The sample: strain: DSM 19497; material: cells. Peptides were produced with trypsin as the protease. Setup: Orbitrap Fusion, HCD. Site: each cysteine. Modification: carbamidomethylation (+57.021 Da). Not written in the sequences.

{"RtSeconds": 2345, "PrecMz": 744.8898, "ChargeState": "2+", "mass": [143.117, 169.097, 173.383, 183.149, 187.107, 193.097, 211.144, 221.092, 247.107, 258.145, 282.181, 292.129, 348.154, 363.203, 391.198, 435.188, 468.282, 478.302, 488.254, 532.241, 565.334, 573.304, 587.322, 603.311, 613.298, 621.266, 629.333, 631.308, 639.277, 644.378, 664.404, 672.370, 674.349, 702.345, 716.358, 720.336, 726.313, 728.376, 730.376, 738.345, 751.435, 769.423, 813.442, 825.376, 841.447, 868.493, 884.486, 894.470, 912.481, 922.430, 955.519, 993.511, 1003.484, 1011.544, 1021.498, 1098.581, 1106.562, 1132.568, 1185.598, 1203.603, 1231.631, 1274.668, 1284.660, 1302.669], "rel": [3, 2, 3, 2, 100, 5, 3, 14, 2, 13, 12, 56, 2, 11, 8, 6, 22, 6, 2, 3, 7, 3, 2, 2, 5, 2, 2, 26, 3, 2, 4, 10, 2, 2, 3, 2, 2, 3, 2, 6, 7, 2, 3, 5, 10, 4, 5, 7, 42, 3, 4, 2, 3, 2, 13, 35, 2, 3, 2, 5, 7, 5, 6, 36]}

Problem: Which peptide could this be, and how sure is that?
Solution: GYAVPSYSPVPLAPA - 99%

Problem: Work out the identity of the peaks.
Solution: 187.107 y(2), 258.145 y(3), 468.282 y(5), 664.404 y(7), 751.435 y(8), 1098.581 y(11), 221.092 b(2), 292.129 b(3), 391.198 b(4), 488.254 b(5), 738.345 b(7), 825.376 b(8), 922.430 b(9), 1021.498 b(10), 1231.631 b(12), 1302.669 b(13), 169.097 y(2)-H2O, 720.336 b(7)-H2O, 1003.484 b(10)-H2O, 1284.660 b(13)-H2O, 193.097 a(2), 363.203 a(4), 183.149 int. PL-CO, 211.144 int. PL, 282.181 int. PLA, 348.154 int. PSY, 435.188 int. PSYS, 478.302 int. PVPLA, 532.241 int. PSYSP, 631.308 int. PSYSPV

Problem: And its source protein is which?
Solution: Periplasmic oligopeptide-binding protein (oppA, A0A0D8FXN5), residues 391 to 405.

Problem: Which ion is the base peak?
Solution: The signal at m/z 187.107 corresponds to y(2), namely the last 2 residues (PA), charge 1+.

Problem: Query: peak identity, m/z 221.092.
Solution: m/z 221.092 = b(2); the first 2 residues (GY), charge 1+.

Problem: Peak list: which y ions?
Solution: y2, y3, y5, y7, y8 and y11.